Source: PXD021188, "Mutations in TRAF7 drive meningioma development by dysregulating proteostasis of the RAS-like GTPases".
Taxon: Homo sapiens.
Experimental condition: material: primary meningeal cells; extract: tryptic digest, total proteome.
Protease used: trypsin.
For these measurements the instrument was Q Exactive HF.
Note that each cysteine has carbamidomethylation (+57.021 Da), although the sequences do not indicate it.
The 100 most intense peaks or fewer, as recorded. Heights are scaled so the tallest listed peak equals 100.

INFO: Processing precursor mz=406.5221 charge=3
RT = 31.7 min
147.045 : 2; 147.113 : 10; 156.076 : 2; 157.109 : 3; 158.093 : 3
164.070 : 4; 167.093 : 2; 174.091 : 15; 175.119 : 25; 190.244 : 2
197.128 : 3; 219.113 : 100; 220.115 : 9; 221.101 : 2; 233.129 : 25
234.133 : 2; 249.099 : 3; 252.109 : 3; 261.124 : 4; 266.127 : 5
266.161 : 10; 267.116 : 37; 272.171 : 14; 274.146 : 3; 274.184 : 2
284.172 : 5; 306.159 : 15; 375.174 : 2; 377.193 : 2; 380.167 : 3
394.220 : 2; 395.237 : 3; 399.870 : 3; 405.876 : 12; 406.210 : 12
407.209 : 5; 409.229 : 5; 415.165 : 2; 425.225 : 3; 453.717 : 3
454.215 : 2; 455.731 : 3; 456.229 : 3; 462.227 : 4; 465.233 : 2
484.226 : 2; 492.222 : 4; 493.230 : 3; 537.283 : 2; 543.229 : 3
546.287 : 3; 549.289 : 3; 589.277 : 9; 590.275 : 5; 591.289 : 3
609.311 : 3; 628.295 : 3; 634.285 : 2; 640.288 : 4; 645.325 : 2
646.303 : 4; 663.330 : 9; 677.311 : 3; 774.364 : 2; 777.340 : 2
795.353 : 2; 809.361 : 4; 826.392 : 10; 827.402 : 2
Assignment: YMPYNHQHK, probability 0.99
Theoretical neutral mass: 1216.5448 Da
Error: -0.2 ppm
Share of listed intensity explained: 24%
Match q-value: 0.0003
Protein: Acyl-CoA (8-3)-desaturase (FADS1, O60427)
Location: 256-264
Measured neutral mass: 1216.544 Da
Residues whose order the peaks leave open: Y1-M2, H6-Q7
Peak annotations: 147.113: y1+, 266.161: y2-H2O+, 267.116: a2+, 284.172: y2+, 380.167: NHQ internal, 394.220: y3-H2O+, 453.717: y7-NH3++, 454.215: y7-NH3++ isotope, 462.227: y7++, 543.229: YNHQ internal, 549.289: y4+, 646.303: y5-NH3+, 663.330: y5+, 777.340: PYNHQH internal, 809.361: y6-NH3+, 826.392: y6+, 827.402: y6+ isotope